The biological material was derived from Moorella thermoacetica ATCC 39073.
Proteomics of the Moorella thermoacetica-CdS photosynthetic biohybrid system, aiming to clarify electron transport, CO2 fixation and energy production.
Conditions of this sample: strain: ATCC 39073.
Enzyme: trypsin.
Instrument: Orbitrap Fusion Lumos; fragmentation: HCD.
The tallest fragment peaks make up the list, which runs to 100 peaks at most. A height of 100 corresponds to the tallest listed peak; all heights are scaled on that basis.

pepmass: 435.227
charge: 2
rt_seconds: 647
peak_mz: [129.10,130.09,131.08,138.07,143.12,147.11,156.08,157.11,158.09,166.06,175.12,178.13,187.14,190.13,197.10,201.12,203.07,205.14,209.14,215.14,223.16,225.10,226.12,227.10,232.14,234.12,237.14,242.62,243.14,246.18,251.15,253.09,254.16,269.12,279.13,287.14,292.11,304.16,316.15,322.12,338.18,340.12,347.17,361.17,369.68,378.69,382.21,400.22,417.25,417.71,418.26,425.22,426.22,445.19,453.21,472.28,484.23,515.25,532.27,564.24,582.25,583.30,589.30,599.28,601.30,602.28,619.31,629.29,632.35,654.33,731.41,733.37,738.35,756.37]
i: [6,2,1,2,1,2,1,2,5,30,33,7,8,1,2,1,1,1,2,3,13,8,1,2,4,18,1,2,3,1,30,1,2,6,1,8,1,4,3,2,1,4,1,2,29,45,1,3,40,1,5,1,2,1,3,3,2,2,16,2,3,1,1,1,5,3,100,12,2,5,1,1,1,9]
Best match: IHSDIER
Reliability: 99%
Close rivals: none in contention
Mods: none; Molecular formula: C36H60N12O13; Explained intensity: 72%; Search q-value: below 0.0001; Measured neutral mass: 868.439 Da; Order not fixed by the main ion series: none
Labelled peaks: 175.12 y1 | 304.16 y2 | 417.25 y3 | 532.27 y4 | 619.31 y5 | 756.37 y6 | 378.69 y6²⁺ | 251.15 b2 | 338.18 b3 | 453.21 b4 | 157.11 y1-H2O | 158.09 y1-NH3 | 287.14 y2-NH3 | 400.22 y3-NH3 | 515.25 y4-NH3 | 601.30 y5-H2O | 602.28 y5-NH3 | 738.35 y6-H2O | 369.68 y6-H2O²⁺ | 223.16 a2 | 425.22 a4 | 426.22 prec-H2O²⁺ | 197.10 int HS-CO | 203.07 int SD | 215.14 int IE-CO | 225.10 int HS | 243.14 int IE | 316.15 int SDI | 322.12 int HSD-H2O | 340.12 int HSD | 445.19 int SDIE